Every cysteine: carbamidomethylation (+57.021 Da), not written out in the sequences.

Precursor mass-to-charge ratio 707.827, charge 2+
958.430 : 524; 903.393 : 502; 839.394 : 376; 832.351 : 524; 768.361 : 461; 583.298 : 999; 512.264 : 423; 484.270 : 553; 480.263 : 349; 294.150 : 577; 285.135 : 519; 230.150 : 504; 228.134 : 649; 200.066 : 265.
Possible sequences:
1. GGLFHAPDYYM[+15.9949]K (fairly high)
Chemical formula: C66H91N15O18S
Explained intensity: 77%
Protein: D-fructose 1,6-bisphosphatase class 2/sedoheptulose 1,7-bisphosphatase (SYNPCC7002_A1301, B1XLK5)
Assigned peaks:
b3 228.134
y2-CH4SO 230.150
int. FH 285.135
y2 294.150
b5 512.264
b6 583.298
y6 832.351
y7-CH4SO 839.394
y7 903.393
b9 958.430

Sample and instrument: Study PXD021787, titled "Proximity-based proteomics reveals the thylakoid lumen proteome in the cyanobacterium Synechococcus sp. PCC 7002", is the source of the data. The study covers Synechococcus sp. and Picosynechococcus sp. PCC 7002. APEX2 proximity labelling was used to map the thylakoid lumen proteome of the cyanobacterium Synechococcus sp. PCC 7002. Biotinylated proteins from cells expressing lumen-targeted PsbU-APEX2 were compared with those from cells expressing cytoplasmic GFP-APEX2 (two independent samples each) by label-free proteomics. Experimental condition: strain: PCC 7002; material: cells; medium: A+ medium, 37 °C, continuous light; treatment: biotin-phenol 2.5 mM 30 min then H2O2 10 mM 1 min (APEX2 labelling); extract: streptavidin enrichment of biotinylated proteins, on-bead trypsin digest. The digesting enzyme was trypsin. Analysis was carried out on Q Exactive HF-X. Fragment peaks have been charge-reduced to 1+ wherever their charge could be determined.